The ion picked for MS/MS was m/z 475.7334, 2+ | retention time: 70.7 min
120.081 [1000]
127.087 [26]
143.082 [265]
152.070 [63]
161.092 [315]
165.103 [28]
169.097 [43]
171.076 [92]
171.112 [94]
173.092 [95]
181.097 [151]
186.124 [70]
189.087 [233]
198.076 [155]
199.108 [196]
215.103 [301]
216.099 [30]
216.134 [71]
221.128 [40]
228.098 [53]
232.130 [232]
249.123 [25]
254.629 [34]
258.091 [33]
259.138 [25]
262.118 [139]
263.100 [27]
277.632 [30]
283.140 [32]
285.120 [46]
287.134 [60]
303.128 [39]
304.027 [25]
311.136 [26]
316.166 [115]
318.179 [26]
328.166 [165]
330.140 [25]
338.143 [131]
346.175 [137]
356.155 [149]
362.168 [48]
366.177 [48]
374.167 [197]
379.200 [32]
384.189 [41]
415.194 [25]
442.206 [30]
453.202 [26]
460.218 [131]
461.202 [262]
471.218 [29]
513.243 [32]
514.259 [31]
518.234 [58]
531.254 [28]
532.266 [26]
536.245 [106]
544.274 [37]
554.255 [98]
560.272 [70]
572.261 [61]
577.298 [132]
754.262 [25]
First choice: STGGAPTFNV
Probability: 0.99
Modifications: none | Chemical formula: C41H63N11O15 | Intensity explained: 67% | Protein match: Profilin-1 (PFN1, P07737) | Taxon: Homo sapiens | Precursor neutral mass: 949.452 Da | Termini: one end was not made by the enzyme
Fragment ions:
| m/z | ion |
|---|---|
| 120.081 | imm. F |
| 161.092 | a2 |
| 169.097 | int(AP) |
| 171.076 | b2-H2O |
| 171.112 | int(PT-CO) |
| 181.097 | int(PT-H2O) |
| 189.087 | b2 |
| 199.108 | int(PT) |
| 215.103 | y2-NH3 |
| 216.099 | int(TGG) |
| 221.128 | int(TF-CO) |
| 228.098 | b3-H2O |
| 232.130 | y2 |
| 249.123 | int(TF) |
| 262.118 | int(FN) |
| 283.140 | int(GGAP) |
| 285.120 | b4-H2O |
| 287.134 | int(TGGA) |
| 303.128 | b4 |
| 346.175 | a5 |
| 356.155 | b5-H2O |
| 362.168 | y3-NH3 |
| 374.167 | b5 |
| 379.200 | y3 |
| 453.202 | b6-H2O |
| 460.218 | int(PTFN) |
| 471.218 | b6 |
| 544.274 | a7 |
| 554.255 | b7-H2O |
| 560.272 | y5-NH3 |
| 572.261 | b7 |
| 577.298 | y5 |

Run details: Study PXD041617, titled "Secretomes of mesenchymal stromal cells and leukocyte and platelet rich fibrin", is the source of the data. Sample origin: Homo sapiens. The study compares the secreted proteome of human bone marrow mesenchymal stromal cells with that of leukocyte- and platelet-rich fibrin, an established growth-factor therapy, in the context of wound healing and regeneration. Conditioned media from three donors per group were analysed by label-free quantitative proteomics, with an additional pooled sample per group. Sample conditions: material: L-PRF conditioned medium; extract: conditioned medium, 3 kDa ultrafiltration. Digestion protease: trypsin. Instrument: LTQ Orbitrap Elite; fragmentation: HCD.